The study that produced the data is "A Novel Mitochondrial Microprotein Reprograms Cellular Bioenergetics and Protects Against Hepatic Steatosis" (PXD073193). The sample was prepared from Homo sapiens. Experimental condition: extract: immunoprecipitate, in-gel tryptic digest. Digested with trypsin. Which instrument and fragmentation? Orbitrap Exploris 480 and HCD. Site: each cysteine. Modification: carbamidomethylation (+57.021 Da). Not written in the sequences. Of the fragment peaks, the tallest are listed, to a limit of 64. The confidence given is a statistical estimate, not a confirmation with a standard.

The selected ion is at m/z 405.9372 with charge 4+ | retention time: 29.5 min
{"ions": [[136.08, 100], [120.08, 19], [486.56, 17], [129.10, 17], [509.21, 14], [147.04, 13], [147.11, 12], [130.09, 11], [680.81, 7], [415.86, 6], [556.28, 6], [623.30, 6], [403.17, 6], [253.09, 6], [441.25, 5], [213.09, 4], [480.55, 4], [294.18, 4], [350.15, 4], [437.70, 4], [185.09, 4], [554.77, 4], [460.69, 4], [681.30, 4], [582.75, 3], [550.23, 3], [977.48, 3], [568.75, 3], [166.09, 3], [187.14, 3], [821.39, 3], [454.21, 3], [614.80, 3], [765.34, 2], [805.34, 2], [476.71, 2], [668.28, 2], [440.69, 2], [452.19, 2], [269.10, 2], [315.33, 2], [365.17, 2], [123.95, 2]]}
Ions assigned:
147.11: y1 +K
294.18: y2 +F
441.25: y3 +F
556.28: y4 +D
821.39: y6 +QH
977.48: y7 +K[Formyl]
554.77: y8^2+ +M
623.30: y9^2+ +H
415.86: y9^3+
680.81: y10^2+ +D
454.21: y10^3+
486.56: y11^3+ +P
365.17: y11^4+
129.10: y1-H2O
130.09: y1-NH3
185.09: internal PD-CO
213.09: internal PD
253.09: internal DH
350.15: internal PDH
765.34: internal PDHMK[Formyl]Q
120.08: Imm-F
136.08: Imm-Y
Interpretation: YPDHMK[Formyl]QHDFFK
Match probability: 90%
Modifications: formylation on K6; Explained intensity: 75%; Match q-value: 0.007; Protein match: Green fluorescent protein (GFP, P42212); Species: Aequorea victoria; Observed mass: 1619.720 Da